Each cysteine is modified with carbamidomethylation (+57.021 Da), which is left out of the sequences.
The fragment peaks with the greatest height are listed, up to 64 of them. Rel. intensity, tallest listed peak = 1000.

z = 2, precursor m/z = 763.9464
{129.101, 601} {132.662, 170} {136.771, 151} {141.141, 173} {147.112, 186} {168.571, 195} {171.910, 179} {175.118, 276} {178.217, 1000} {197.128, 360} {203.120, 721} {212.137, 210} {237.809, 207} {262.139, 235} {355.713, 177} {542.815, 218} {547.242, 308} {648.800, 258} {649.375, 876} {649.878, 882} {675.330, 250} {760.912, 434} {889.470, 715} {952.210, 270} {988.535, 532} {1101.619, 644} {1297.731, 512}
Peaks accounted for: y11 2+ isotope = 649.88, y11 2+ = 649.38, y7 = 889.47, y9 = 1101.62, y8 = 988.54, y11 = 1297.73, internal PV = 197.13, y4 = 547.24, y1 = 175.12, y5 = 675.33, b2-H2O = 212.14
Putative peptide: KTPVIVTLKENER - confident
Bond coverage: 7 of 12
From protein: Hypoxia up-regulated protein 1 (HYOU1, Q9Y4L1)
Taxon: Homo sapiens
Observed mass: 1525.878 Da

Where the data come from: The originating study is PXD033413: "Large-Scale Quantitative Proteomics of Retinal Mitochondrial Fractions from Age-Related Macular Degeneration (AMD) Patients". Taxon: Homo sapiens. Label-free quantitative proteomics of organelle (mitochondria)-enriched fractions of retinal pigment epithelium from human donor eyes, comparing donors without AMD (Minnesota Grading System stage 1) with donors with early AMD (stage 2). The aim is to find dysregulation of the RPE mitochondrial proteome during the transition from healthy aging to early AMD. Recorded for this sample: material: retinal pigment epithelium, organelle-enriched fraction; clinical group: no AMD (Minnesota Grading System stage 1). Proteolysis: trypsin. Instrument used: Orbitrap Fusion Lumos.